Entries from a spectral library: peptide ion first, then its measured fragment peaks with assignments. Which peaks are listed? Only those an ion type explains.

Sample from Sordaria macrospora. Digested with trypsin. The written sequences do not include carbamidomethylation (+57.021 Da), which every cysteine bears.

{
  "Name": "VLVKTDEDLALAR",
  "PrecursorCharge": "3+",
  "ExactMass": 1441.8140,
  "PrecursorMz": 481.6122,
  "msms": [[157.133, 9, "int. LA-CO"], [158.092, 4, "y1-NH3+"], [175.119, 20, "y1+"], [185.128, 9, "int. LA"], [185.165, 60, "a2+"], [213.160, 26, "b2+"], [228.170, 15, "int. VK"], [229.130, 10, "y2-NH3+"], [246.156, 21, "y2+"], [312.228, 2, "b3+"], [329.218, 1, "int. VKT"], [342.213, 4, "y3-NH3+"], [346.125, 2, "int. TDE"], [359.240, 50, "y3+"], [413.252, 2, "y4-NH3+"], [430.277, 100, "y4+"], [440.324, 1, "b4+"], [444.247, 2, "int. VKTD"], [461.151, 3, "int. TDED"], [541.367, 3, "b5+"], [543.361, 27, "y5+"], [557.302, 5, "y10-H2O++"], [557.793, 2, "y10-NH3++"], [615.836, 11, "y11++"], [656.406, 3, "b6+"], [658.385, 13, "y6+"], [663.373, 1, "y12-H2O++"], [672.378, 5, "y12++"], [769.416, 5, "y7-H2O+"], [785.438, 2, "b7+"], [787.434, 8, "y7+"], [882.448, 2, "b8-H2O+"], [900.466, 51, "b8+"], [902.457, 16, "y8+"], [985.494, 12, "y9-H2O+"], [1003.503, 71, "y9+"], [1013.547, 1, "b9+"], [1131.590, 39, "y10+"], [1212.650, 8, "y11-H2O+"]]
}
Conf.: 0.99

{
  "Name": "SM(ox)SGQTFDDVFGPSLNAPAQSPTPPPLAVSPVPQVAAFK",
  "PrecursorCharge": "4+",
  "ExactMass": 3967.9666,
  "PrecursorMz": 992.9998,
  "msms": [[294.181, 3, "y2+"], [297.156, 9, "int. PAQ"], [325.187, 4, "int. VPQ"], [365.218, 3, "y3+"], [384.187, 8, "int. PAQS"], [405.250, 9, "int. PPPL"], [412.221, 3, "int. PSLN"], [436.255, 5, "y4+"], [467.263, 4, "int. PQVAA"], [476.287, 10, "int. PPPLA"], [478.304, 3, "int. PPLAV"], [478.781, 4, "y9++"], [483.255, 5, "int. PSLNA"], [507.186, 5, "b5+"], [535.326, 3, "y5+"], [575.354, 10, "int. PPPLAV"], [582.288, 10, "int. PAQSPT"], [590.222, 2, "b6-H2O+"], [608.236, 3, "b6+"], [614.332, 3, "int. PQVAAF"], [663.385, 5, "y6+"], [760.435, 69, "y7+"], [870.335, 3, "b8+"], [956.557, 70, "y9+"], [985.350, 3, "b9+"], [1043.589, 49, "y10+"], [1066.412, 7, "b10-H2O+"], [1067.401, 3, "b10-NH3+"], [1084.420, 9, "b10+"], [1142.660, 13, "y11+"], [1213.466, 6, "b11-H2O+"], [1213.689, 6, "y12+"], [1231.495, 10, "b11+"], [1270.502, 5, "b12-H2O+"], [1288.516, 7, "b12+"], [1423.833, 13, "y14+"], [1520.890, 6, "y15+"], [1617.946, 100, "y16+"], [1752.727, 6, "b17-H2O+"], [1770.755, 5, "b17+"], [1903.059, 3, "y19+"], [2199.221, 16, "y22+"]]
}
Conf.: 0.99

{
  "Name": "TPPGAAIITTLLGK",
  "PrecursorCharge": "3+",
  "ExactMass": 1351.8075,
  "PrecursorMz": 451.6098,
  "msms": [[129.102, 9, "y1-H2O+"], [130.087, 4, "y1-NH3+"], [147.113, 7, "y1+"], [155.082, 6, "int. PG"], [171.113, 26, "a2+"], [175.107, 5, "int. TT-CO"], [185.092, 3, "int. TT-H2O"], [186.124, 5, "y2-H2O+"], [187.144, 8, "int. IT-CO"], [197.128, 2, "int. IT-H2O"], [199.108, 13, "b2+"], [203.103, 5, "int. TT"], [204.134, 33, "y2+"], [215.139, 12, "int. IT"], [226.119, 9, "int. PGA"], [252.133, 2, "int. PPG"], [297.155, 16, "int. PGAA"], [298.176, 22, "int. ITT-H2O"], [316.187, 13, "int. ITT"], [317.218, 38, "y3+"], [323.172, 11, "int. PPGA"], [394.208, 18, "int. PPGAA"], [410.240, 7, "int. PGAAI"], [424.217, 6, "b5+"], [429.270, 8, "int. IITT"], [430.303, 22, "y4+"], [467.262, 8, "a6+"], [477.245, 30, "b6-H2O+"], [495.256, 52, "b6+"], [507.294, 13, "int. PPGAAI"], [531.350, 33, "y5+"], [580.341, 12, "a7+"], [590.330, 34, "b7-H2O+"], [608.340, 77, "b7+"], [614.385, 3, "y6-H2O+"], [632.397, 100, "y6+"], [703.411, 3, "b8-H2O+"], [721.421, 8, "b8+"], [727.466, 3, "y7-H2O+"], [745.482, 29, "y7+"], [804.459, 2, "b9-H2O+"], [858.568, 2, "y8+"], [1057.654, 2, "y11+"]]
}
Conf.: 0.99

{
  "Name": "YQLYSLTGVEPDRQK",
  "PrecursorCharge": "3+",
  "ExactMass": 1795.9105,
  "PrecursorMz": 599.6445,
  "msms": [[129.102, 3, "y1-H2O+"], [130.087, 1, "y1-NH3+"], [136.075, 100, "Y immonium"], [173.128, 3, "int. SL-CO"], [197.128, 2, "int. LT-H2O"], [201.123, 4, "int. SL"], [215.138, 2, "int. LT"], [223.107, 3, "int. YS-CO"], [233.092, 3, "int. YS-H2O"], [249.159, 12, "int. LY-CO"], [251.102, 4, "int. YS"], [258.145, 3, "y2-NH3+"], [264.135, 2, "a2+"], [275.101, 14, "b2-NH3+"], [277.154, 8, "int. LY"], [284.160, 1, "int. SLT-H2O"], [292.128, 43, "b2+"], [302.170, 3, "int. SLT"], [322.180, 2, "y5++"], [346.175, 12, "int. LYS-H2O"], [364.187, 9, "int. LYS"], [377.697, 1, "y6-H2O++"], [405.212, 8, "b3+"], [431.270, 12, "y3+"], [464.745, 1, "y8++"], [515.264, 10, "y9++"], [546.298, 2, "y4+"], [615.328, 10, "y11++"], [625.339, 2, "y5-H2O+"], [626.317, 4, "y5-NH3+"], [643.349, 57, "y5+"], [687.850, 2, "y12-H2O++"], [696.860, 11, "y12++"], [753.400, 13, "y13++"], [754.378, 7, "y6-H2O+"], [755.368, 3, "y6-NH3+"], [772.393, 34, "y6+"], [808.912, 4, "y14-NH3++"], [871.463, 8, "y7+"], [910.471, 2, "y8-H2O+"], [928.484, 44, "y8+"], [1011.522, 1, "y9-H2O+"], [1029.531, 45, "y9+"], [1142.619, 14, "y10+"], [1229.644, 19, "y11+"], [1392.701, 1, "y12+"]]
}
Conf.: 0.99